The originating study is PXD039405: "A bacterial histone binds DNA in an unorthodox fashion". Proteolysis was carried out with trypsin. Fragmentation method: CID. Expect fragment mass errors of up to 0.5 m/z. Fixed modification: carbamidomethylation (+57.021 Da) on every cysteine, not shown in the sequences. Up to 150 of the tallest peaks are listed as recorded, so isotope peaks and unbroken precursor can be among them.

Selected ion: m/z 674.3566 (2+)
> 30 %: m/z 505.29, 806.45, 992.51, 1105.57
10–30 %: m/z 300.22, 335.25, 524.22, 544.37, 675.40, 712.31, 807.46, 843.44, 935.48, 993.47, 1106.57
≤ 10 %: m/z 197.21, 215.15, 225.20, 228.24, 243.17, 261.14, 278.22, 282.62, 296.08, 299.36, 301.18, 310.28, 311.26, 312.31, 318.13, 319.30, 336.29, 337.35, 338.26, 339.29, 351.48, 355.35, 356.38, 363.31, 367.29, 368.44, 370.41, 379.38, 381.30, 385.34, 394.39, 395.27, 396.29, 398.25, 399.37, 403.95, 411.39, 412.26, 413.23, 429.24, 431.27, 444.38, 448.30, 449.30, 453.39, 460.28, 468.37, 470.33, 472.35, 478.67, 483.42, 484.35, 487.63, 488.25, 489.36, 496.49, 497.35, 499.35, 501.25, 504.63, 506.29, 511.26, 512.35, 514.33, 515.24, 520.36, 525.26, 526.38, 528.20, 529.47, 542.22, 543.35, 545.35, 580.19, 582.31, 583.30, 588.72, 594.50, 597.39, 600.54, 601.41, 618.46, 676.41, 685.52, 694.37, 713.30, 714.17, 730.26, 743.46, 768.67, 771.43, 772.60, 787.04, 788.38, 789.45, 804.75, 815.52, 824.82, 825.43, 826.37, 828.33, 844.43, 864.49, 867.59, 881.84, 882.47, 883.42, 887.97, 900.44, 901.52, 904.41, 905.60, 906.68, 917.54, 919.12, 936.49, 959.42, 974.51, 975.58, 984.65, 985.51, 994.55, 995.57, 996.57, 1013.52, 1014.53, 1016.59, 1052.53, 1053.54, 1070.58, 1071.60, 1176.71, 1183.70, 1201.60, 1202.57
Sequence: EILGEMGLGLGMK
Match probability: 0.98
Modified residues: none | Chemical formula: C58H102N14O18S2 | Precursor mass error: +3.6 ppm | Intensity explained: 74% | Backbone bonds with an ion: 9 of 12 | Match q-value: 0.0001 | Species: Bdellovibrio bacteriovorus | Measured neutral mass: 1346.699 Da
Ion assignments:
ion	m/z
y2	278.22
y3	335.25
y4	448.30
y5	505.29
y8	806.45
y9	935.48
y9^2	468.37
y10	992.51
y11	1105.57
b2	243.17
b4	413.23
b5	542.22
b7	730.26
b8	843.44
b9	900.44
b10	1013.52
b11	1070.58
y3-NH3	318.13
y4-NH3	431.27
y8-H2O	788.38
y10-H2O	974.51
y11-H2O^2	544.37
b3-H2O	338.26
b4-H2O	395.27
b5-H2O	524.22
b7-H2O	712.31
b8-H2O	825.43
b9-H2O	882.47
b10-H2O	995.57
b11-H2O	1052.53
a2	215.15
a5	514.33
b4-H2O+i	396.29
y4+i	449.30
y5+i	506.29
b5+i	543.35
b7-H2O+i	713.30
y8+i	807.46
b8-H2O+i	826.37
b8+i	844.43
b9-H2O+i	883.42
y9+i	936.49
y10-H2O+i	975.58
y10+i	993.47
b10-H2O+i	996.57
b10+i	1014.53
b11-H2O+i	1053.54
b11+i	1071.60
y11+i	1106.57